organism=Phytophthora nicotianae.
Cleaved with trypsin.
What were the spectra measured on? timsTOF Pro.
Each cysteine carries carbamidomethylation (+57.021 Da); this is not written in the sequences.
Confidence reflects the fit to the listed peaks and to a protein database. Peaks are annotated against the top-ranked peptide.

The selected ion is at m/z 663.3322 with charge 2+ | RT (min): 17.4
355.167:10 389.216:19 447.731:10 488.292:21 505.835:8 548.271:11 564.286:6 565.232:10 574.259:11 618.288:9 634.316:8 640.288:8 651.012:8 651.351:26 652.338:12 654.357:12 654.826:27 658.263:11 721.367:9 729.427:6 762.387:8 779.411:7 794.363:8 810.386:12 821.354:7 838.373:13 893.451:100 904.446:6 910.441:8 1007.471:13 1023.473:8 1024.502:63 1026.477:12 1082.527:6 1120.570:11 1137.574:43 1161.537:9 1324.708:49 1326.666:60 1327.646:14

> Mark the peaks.
389.216 is y3, 488.292 is y4, 651.351 is y5, 779.411 is y6, 893.451 is y7, 1024.502 is y8, 1137.574 is y9, 838.373 is b7, 634.316 is y5-NH3, 762.387 is y6-NH3, 1007.471 is y8-NH3, 1120.570 is y9-NH3, 821.354 is b7-NH3, 1161.537 is b10-H2O, 810.386 is a7, 654.826 is prec-NH3++

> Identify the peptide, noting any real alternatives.
1. TSLMNQYVNQK [99%]

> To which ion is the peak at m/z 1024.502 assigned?
m/z 1024.502: y8, the last 8 residues (MNQYVNQK), charge 1+.